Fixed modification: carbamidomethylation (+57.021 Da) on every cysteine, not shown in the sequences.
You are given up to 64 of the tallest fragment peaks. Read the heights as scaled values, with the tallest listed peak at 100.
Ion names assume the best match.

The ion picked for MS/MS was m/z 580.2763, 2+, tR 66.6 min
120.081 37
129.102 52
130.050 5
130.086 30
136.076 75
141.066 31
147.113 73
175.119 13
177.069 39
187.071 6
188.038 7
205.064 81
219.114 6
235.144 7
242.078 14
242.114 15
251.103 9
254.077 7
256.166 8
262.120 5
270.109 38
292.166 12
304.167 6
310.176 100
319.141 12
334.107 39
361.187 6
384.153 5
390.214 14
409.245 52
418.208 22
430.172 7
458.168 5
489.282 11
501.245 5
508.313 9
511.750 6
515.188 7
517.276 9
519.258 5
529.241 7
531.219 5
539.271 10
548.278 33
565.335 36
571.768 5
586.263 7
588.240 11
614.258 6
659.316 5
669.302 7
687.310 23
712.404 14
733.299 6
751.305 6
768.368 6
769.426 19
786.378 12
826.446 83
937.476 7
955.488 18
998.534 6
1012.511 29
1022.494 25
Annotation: 120.081 imm(F); 129.102 y1-H2O+; 130.086 y1-NH3+; 136.076 imm(Y); 141.066 b2-CH4SO+; 147.113 y1+; 177.069 a2+; 187.071 int(GE); 205.064 b2+; 256.166 int(GVV); 262.120 int(GGF); 270.109 b3-CH4SO+; 292.166 y2-H2O+; 304.167 int(FGV); 310.176 y2+; 319.141 int(GGFG); 334.107 b3+; 361.187 int(GFGV); 384.153 b5-CH4SO+; 409.245 y3+; 508.313 y4+; 531.219 b6-CH4SO+; 548.278 prec-CH4SO++; 565.335 y5+; 571.768 prec-NH3++; 588.240 b7-CH4SO+; 687.310 b8-CH4SO+; 712.404 y6+; 733.299 b8-H2O+; 751.305 b8+; 769.426 y7+; 786.378 b9-CH4SO+; 826.446 y8+; 937.476 y9-H2O+; 955.488 y9+; 1012.511 y10+
Proposed sequence: M(+15.99)GEGGFGVVYK - 0.99
Bond coverage: 10 of 10; Taxon: Homo sapiens; Observed mass: 1158.538 Da

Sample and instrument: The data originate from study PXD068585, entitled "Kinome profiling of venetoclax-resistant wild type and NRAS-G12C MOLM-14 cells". Sample: Homo sapiens. The sample: strain: MOLM-14; material: cells; genotype: NRAS G12C; extract: multiplexed kinase inhibitor bead enrichment. Digestion protease: trypsin. MS2 spectra: HCD, acquired on Q Exactive HF.